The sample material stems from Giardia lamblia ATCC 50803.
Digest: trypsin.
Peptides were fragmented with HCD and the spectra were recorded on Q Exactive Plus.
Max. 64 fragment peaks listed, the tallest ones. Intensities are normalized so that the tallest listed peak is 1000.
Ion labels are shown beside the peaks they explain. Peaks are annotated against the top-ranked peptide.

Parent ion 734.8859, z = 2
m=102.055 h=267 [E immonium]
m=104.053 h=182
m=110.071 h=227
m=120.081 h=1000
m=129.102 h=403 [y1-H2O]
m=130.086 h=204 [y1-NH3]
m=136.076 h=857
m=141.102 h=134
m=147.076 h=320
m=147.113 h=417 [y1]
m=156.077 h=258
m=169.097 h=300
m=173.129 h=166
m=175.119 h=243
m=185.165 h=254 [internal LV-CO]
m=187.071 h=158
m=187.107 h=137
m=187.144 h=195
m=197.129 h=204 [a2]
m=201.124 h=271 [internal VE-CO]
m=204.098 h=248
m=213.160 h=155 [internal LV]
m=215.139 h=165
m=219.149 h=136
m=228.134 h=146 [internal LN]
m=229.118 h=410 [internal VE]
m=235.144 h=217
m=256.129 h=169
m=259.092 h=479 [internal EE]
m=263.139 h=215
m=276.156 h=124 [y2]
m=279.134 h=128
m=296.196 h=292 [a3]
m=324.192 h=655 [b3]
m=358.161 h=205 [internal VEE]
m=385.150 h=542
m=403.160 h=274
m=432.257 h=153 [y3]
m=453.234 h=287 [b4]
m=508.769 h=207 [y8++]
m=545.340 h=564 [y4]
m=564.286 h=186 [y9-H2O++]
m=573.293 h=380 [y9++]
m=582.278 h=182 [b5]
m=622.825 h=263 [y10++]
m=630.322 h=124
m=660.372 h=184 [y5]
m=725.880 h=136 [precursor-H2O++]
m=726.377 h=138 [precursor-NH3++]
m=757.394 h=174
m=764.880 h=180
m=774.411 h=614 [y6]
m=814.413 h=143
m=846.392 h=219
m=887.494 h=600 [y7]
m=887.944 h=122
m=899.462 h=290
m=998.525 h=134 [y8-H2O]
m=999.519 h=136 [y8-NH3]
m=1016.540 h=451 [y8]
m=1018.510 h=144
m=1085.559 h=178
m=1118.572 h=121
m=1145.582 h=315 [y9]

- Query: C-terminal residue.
  Residue: lysine (K).

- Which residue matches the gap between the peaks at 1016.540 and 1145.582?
  Measured gap 129.042 versus residue mass 129.043: a match to glutamate (E).

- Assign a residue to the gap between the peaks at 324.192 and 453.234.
  It works out to 129.042, which fits glutamate (E) (residue mass 129.043).

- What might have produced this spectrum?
  [Gln->pyro-Glu]-QLVEELNDLREK
Probability: 0.99